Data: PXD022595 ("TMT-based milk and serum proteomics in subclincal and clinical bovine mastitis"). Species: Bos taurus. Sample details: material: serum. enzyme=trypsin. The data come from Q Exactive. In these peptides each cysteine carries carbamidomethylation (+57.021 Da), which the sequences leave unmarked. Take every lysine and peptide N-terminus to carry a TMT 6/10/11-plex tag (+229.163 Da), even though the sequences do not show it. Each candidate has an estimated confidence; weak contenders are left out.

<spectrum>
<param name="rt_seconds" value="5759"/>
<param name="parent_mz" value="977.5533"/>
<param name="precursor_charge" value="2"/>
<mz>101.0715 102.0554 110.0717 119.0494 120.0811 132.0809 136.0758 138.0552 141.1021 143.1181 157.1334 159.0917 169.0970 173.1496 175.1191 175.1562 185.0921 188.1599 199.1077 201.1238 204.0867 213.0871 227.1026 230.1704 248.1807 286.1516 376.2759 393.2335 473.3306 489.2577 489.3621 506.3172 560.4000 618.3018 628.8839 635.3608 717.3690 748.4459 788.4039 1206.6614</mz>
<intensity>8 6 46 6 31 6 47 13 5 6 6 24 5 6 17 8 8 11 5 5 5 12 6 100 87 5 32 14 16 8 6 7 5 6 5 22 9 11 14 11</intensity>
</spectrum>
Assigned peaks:
* 376.2759 = y1
* 489.3621 = y2
* 560.4000 = y3
* 1206.6614 = y9
* 393.2335 = b1
* 506.3172 = b2
* 635.3608 = b3
* 748.4459 = b4
* 102.0554 = immonium E
* 120.0811 = immonium F
* 136.0758 = immonium Y
* 230.1704 = cleaved tag
Ranking:
1. YIELPFGSEEALK (confidence 99%)
PTMs: only the fixed ones
Monoisotopic mass: 1953.0865 Da
Mass error: +2.8 ppm
Matched intensity: 45%
Bond coverage: 7 of 12
Protein match: Cathepsin S (CTSS, P25326)
Position in protein: 227-239
Observed mass: 1953.092 Da